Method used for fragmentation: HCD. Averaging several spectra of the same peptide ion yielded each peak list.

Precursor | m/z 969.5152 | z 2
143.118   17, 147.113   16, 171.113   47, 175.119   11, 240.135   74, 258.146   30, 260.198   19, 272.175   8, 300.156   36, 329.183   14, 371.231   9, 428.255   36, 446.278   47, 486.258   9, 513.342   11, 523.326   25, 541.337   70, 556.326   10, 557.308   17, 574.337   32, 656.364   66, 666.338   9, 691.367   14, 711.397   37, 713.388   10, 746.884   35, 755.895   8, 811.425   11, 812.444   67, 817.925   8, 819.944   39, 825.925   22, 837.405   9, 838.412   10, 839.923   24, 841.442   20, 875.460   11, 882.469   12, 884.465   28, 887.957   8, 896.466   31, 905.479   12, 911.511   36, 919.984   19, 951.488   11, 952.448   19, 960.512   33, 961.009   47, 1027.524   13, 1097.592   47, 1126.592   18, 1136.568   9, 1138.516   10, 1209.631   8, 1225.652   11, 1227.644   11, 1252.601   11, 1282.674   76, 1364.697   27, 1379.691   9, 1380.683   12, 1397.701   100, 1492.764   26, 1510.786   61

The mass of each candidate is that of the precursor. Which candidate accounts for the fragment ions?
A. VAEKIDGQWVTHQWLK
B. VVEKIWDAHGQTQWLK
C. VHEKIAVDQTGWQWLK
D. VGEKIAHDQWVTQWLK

The peptide is VAEKIDGQWVTHQWLK (A). How many b and y ions does each candidate match? 31 for A, 10 for B, 11 for C and 11 for D.

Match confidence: 0.99
Peak annotations: {"a2": 143.118, "y1": 147.113, "b2": 171.113, "EK-18 internal": 240.135, "EK internal": 258.146, "y2": 260.198, "b3": 300.156, "AEK internal": 329.183, "EKI internal": 371.231, "b4": 428.255, "y3": 446.278, "EKID internal": 486.258, "a5": 513.342, "b5-18": 523.326, "b5": 541.337, "y4-18": 556.326, "y4-17": 557.308, "y4": 574.337, "b6": 656.364, "y5": 711.397, "b7": 713.388, "b13^2": 746.884, "y12^2": 755.895, "y13-17^2": 811.425, "y6": 812.444, "y13^2": 819.944, "b14^2": 839.923, "b8": 841.442, "y14-18^2": 875.460, "y14^2": 884.465, "b15-17^2": 887.957, "b15^2": 896.466, "y7": 911.511, "y15^2": 919.984, "precursor-18^2": 960.512, "precursor-17^2": 961.009, "b9": 1027.524, "y8": 1097.592, "b10": 1126.592, "b11-18": 1209.631, "y9": 1225.652, "b11": 1227.644, "y10": 1282.674, "b12": 1364.697, "y11-18": 1379.691, "y11-17": 1380.683, "y11": 1397.701, "b13": 1492.764, "y12": 1510.786}